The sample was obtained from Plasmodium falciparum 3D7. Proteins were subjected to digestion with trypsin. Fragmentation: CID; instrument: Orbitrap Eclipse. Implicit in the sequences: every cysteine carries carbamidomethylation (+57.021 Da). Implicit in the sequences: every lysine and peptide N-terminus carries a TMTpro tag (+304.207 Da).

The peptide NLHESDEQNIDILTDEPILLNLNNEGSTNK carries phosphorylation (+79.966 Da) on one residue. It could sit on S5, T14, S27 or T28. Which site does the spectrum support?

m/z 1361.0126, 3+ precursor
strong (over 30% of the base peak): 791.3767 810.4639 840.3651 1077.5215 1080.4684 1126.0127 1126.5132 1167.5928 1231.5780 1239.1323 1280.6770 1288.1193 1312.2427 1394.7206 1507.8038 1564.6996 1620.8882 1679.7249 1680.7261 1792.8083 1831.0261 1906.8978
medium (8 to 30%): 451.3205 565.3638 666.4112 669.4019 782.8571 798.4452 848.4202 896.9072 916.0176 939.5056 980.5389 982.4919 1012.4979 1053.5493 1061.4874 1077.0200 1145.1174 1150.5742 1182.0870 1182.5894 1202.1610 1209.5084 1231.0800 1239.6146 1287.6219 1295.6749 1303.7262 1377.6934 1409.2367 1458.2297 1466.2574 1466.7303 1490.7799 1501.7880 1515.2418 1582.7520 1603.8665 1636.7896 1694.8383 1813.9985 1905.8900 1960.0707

Take b_10 at 1564.6996, b_11 at 1679.7249 and b_12 at 1792.8083: this evidence fits S5 and not T14. Judged by y_8 at 1167.5928, y_10 at 1394.7206 and y_11 at 1507.8038, the fit is to S5 and not to S27. What is seen for y_8 at 1167.5928, y_10 at 1394.7206 and y_11 at 1507.8038 fits S5 and does not fit T28. Assigned site S5: NLHES(ph)DEQNIDILTDEPILLNLNNEGSTNK.

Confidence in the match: 99%
Peak labels: 1394.7206 y_10; 1167.5928 y_8; 1507.8038 y_11; 1620.8882 y_12; 1126.5132 b_16(2+) isotope; 810.4639 y_5; 1831.0261 y_14; 1288.1193 b_19(2+) isotope; 1280.6770 y_9; 1231.5780 b_18(2+) isotope; 1564.6996 b_10; 1792.8083 b_12; 1680.7261 b_11 isotope; 1906.8978 b_13 isotope; 791.3767 b_11-H3PO4(2+); 1077.5215 b_16-H3PO4(2+) isotope; 1679.7249 b_11; 1126.0127 b_16(2+); 840.3651 b_11(2+); 1080.4684 b_6; 1182.5894 b_18-H3PO4(2+) isotope; 1053.5493 y_7; 1061.4874 b_15(2+); 982.4919 b_6-H3PO4; 916.0176 y_14(2+); 939.5056 y_6; 1231.0800 b_18(2+); 1905.8900 b_13; 1466.7303 b_10-H3PO4; 1960.0707 y_15; 1012.4979 b_15-H3PO4(2+); 1077.0200 b_16-H3PO4(2+); 565.3638 y_2; 1377.6934 y_10-NH3; 451.3205 y_1; 896.9072 b_12(2+); 1145.1174 y_18(2+); 1287.6219 b_19(2+); 1182.0870 b_18-H3PO4(2+); 1150.5742 y_8-NH3; 782.8571 b_10(2+); 980.5389 y_15(2+); 1490.7799 y_11-NH3; 666.4112 y_3; 1603.8665 y_12-NH3; 1694.8383 b_12-H3PO4; 669.4019 b_3; 798.4452 b_4; 1813.9985 y_14-NH3; 1209.5084 b_7